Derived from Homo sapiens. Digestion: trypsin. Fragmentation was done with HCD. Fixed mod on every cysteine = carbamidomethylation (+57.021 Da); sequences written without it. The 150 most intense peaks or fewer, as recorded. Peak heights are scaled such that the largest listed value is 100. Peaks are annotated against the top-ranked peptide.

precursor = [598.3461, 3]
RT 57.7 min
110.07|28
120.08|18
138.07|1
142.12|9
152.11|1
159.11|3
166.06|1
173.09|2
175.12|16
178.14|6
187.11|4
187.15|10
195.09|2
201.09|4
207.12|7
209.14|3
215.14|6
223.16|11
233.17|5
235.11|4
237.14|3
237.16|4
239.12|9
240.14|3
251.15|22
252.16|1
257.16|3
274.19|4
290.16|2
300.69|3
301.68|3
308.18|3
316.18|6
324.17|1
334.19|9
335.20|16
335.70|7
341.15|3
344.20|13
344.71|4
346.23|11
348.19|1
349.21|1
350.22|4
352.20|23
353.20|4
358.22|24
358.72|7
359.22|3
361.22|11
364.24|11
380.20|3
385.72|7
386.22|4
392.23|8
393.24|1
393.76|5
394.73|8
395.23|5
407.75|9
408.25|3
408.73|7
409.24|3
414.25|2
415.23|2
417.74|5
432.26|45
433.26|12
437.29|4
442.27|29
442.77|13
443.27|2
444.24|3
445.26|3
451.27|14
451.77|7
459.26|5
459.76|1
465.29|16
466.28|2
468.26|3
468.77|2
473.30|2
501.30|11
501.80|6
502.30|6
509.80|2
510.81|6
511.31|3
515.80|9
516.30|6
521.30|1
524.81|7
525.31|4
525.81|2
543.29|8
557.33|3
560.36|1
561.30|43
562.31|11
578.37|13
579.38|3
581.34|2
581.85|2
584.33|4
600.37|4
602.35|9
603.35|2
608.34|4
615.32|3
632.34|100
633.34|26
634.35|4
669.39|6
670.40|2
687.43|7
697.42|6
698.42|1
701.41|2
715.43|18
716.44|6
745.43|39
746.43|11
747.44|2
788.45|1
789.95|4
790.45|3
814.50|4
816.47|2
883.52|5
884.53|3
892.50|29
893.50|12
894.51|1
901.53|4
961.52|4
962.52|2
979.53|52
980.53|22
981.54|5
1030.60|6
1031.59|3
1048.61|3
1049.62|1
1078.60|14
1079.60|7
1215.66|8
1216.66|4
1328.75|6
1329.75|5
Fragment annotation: 175.12 y_1, 274.19 y_2, 361.22 y_3, 432.26 y_4, 561.30 y_5, 632.34 y_6, 745.43 y_7, 892.50 y_8, 979.53 y_9, 1078.60 y_10, 1215.66 y_11, 608.34 y_11 2+, 1328.75 y_12, 789.95 y_14 2+, 215.14 b_2, 352.20 b_3, 465.29 b_4, 578.37 b_5, 715.43 b_6, 358.22 b_6 2+, 814.50 b_7, 407.75 b_7 2+, 901.53 b_8, 451.27 b_8 2+, 1048.61 b_9, 524.81 b_9 2+, 581.34 b_10 2+, 257.16 y_2-NH3, 414.25 y_4-H2O, 415.23 y_4-NH3, 543.29 y_5-H2O, 615.32 y_6-NH3, 961.52 y_9-H2O, 334.19 b_3-H2O, 560.36 b_5-H2O, 697.42 b_6-H2O, 349.21 b_6-H2O 2+, 883.52 b_8-H2O, 442.27 b_8-H2O 2+, 515.80 b_9-H2O 2+, 187.15 a_2, 437.29 a_4, 159.11 internal-VS-CO, 173.09 internal-AE-CO, 187.11 internal-VS, 201.09 internal-AE, 207.12 internal-SF-CO, 209.14 internal-HV-CO, 223.16 internal-HI-CO, 235.11 internal-SF, 237.14 internal-HV, 239.12 internal-TH, 251.15 internal-HI, 324.17 internal-HVS, 348.19 internal-SFL, 350.22 internal-LHV, 364.24 internal-HIL, 501.30 internal-HILH, 110.07 Imm-H, 120.08 Imm-F, 252.16 internal-HI iso1, 353.20 b_3 iso1, 358.72 b_6 2+ iso1, 359.22 b_6 2+ iso2, 408.25 b_7 2+ iso1, 433.26 y_4 iso1, 442.77 b_8-H2O 2+ iso1, 443.27 b_8-H2O 2+ iso2, 451.77 b_8 2+ iso1, 502.30 internal-HILH iso1, 525.31 b_9 2+ iso1, 525.81 b_9 2+ iso2, 562.31 y_5 iso1, 579.38 b_5 iso1, 633.34 y_6 iso1, 634.35 y_6 iso2, 698.42 b_6-H2O iso1, 716.44 b_6 iso1, 746.43 y_7 iso1, 747.44 y_7 iso2, 790.45 y_14 2+ iso1, 884.53 b_8-H2O iso1, 893.50 y_8 iso1, 962.52 y_9-H2O iso1, 980.53 y_9 iso1, 981.54 y_9 iso2, 1049.62 b_9 iso1, 1079.60 y_10 iso1, 1216.66 y_11 iso1, 1329.75 y_12 iso1
Possible sequences:
  ITHILHVSFLAEASVR (0.99)
PTMs: none
Formula: C82H133N23O22
Calculated mass: 1791.9996 Da
Mass error: +9.4 ppm
Share of listed intensity explained: 79%
Protein: Nectin-4 (NECTIN4, Q96NY8)
Residues: 236-251
Taxon: Homo sapiens